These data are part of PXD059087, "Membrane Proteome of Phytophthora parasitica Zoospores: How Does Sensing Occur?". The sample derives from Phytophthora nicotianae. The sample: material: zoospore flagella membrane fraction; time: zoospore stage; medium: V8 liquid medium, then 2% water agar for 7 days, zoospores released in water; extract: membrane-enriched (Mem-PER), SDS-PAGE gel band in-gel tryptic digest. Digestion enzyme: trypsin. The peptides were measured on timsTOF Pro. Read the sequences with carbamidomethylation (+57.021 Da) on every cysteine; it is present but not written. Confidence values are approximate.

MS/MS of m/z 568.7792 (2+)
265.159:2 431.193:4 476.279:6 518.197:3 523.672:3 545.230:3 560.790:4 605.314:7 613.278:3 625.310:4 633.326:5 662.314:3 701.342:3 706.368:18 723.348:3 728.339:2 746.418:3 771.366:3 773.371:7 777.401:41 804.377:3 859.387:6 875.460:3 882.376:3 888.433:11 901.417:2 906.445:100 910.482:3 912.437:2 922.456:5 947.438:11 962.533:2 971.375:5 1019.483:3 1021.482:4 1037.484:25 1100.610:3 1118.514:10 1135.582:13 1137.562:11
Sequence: VMEATESLEK (firm)
Mods: none; Calculated mass: 1135.5431 Da; Precursor error: +0.7 ppm; Matched intensity: 61%; Bond coverage: 6 of 9; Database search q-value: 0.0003
Annotation: 431.193: b4, 476.279: y4, 605.314: y5, 706.368: y6, 777.401: y7, 888.433: y8-H2O, 906.445: y8, 1019.483: y9-H2O, 1037.484: y9